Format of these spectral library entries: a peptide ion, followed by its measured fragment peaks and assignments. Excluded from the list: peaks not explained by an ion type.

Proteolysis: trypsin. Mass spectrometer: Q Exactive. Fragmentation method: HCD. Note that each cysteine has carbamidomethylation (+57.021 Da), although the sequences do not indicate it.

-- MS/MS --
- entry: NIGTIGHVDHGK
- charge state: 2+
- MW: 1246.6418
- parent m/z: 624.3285
    m/z 129.102 intensité 26.8 "y1-H2O+"
    m/z 147.113 intensité 8.5 "y1+"
    m/z 200.139 intensité 100.0 "a2+"
    m/z 204.134 intensité 13.3 "y2+"
    m/z 228.134 intensité 37.1 "b2+"
    m/z 285.155 intensité 10.4 "b3+"
    m/z 341.192 intensité 22.1 "y3+"
    m/z 358.208 intensité 13.6 "a4+"
    m/z 368.193 intensité 10.2 "b4-H2O+"
    m/z 386.203 intensité 10.0 "b4+"
    m/z 456.221 intensité 7.5 "y4+"
    m/z 501.759 intensité 14.0 "y10-H2O++"
    m/z 510.764 intensité 26.5 "y10++"
    m/z 555.286 intensité 6.3 "y5+"
    m/z 567.305 intensité 8.8 "y11++"
    m/z 615.323 intensité 14.2 "precursor-H2O++"
    m/z 615.819 intensité 22.3 "precursor-NH3++"
    m/z 692.349 intensité 8.2 "y6+"
    m/z 749.367 intensité 27.6 "y7+"
    m/z 862.450 intensité 14.0 "y8+"
    m/z 890.438 intensité 27.7 "b9-NH3+"
    m/z 907.457 intensité 7.1 "b9+"
    m/z 963.497 intensité 8.8 "y9+"
    m/z 1002.509 intensité 12.3 "y10-H2O+"
    m/z 1020.520 intensité 49.6 "y10+"
How sure: 99%